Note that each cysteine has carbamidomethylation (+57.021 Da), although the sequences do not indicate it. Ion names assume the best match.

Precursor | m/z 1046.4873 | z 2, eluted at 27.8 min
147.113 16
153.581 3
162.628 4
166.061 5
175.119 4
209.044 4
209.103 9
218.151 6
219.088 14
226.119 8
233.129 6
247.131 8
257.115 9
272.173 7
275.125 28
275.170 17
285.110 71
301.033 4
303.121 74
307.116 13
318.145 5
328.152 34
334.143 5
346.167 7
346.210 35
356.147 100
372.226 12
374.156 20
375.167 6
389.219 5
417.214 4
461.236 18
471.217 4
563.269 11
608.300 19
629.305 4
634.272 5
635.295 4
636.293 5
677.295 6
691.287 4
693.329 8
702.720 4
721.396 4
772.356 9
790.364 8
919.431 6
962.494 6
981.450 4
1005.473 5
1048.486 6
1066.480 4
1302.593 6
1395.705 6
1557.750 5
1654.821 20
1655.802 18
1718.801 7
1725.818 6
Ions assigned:
* 147.11 = y1+
* 218.15 = y2+
* 275.17 = y3+
* 346.21 = y4+
* 461.24 = y5+
* 608.30 = y6+
* 721.40 = y7+
* 1302.59 = y12+
* 1718.80 = y16+
* 166.06 = b1+
* 303.12 = b2+
* 374.16 = b3+
* 471.22 = b4+
* 634.27 = b5+
* 691.29 = b6+
* 790.36 = b7+
* 1066.48 = b9+
* 962.49 = y10-CH4SO+
* 1557.75 = y15-CH4SO+
* 285.11 = b2-H2O+
* 356.15 = b3-H2O+
* 772.36 = b7-H2O+
* 919.43 = b8-H2O+
* 677.30 = b12-H2O++
* 275.13 = a2+
* 346.17 = a3+
* 209.10 = HA internal
* 318.15 = PYG internal
* 417.21 = PYGV internal
* 693.33 = PYGVFE internal
Best match: [+27.9949]-HHAPYGVFEGM[+15.9949]TIFDAGAK
Certainty: 90%
Modifications: formylation on the N-terminus and oxidation on M11
Theoretical neutral mass: 2090.9520 Da
Precursor mass error: +3.8 ppm
Intensity explained: 68%
Backbone bonds with an ion: 15 of 18
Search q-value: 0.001
Measured neutral mass: 2090.960 Da

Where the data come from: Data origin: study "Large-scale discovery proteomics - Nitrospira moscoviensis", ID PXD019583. Sample source (organism): Nitrospira moscoviensis. The sample: strain: M-1; genome: NZ_CP011801.1; material: cells; medium: NOB mineral salts medium with nitrite; setting: membrane bioreactor, steady state; extract: membrane protein fraction (DDM solubilised). Protein cleavage by trypsin. Recorded on Q Exactive.